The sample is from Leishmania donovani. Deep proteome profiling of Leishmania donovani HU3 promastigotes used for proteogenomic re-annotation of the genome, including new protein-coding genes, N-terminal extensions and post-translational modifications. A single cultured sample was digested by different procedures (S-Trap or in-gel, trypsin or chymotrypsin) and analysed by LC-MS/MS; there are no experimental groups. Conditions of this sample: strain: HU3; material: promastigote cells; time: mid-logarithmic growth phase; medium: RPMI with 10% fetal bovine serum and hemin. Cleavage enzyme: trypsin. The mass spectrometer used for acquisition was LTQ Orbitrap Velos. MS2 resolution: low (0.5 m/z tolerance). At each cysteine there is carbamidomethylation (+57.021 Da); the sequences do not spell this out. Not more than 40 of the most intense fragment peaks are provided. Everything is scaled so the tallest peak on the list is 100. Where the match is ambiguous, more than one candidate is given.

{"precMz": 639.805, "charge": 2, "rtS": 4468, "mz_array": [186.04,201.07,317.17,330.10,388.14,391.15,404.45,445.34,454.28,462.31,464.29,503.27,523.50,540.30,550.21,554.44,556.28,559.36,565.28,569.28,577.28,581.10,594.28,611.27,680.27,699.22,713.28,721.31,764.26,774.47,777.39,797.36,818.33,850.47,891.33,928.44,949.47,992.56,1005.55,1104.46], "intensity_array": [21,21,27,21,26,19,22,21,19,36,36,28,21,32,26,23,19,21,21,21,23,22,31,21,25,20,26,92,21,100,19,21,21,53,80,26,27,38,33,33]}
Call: AEEVEGEFAAAR - firm, 99%
Modified residues: none
Molecular formula: C54H83N15O21
Monoisotopic mass: 1277.5888 Da
Intensity explained: 31%
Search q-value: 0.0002
Observed mass: 1277.595 Da
Fragment annotation:
ion	m/z
y3 +AAR	317.17
y4 +A	388.14
y7 +GEF	721.31
y8 +E	850.47
y9 +V	949.47
b2 +AE	201.07
b3 +E	330.10
b8	891.33
b11 +AAA	1104.46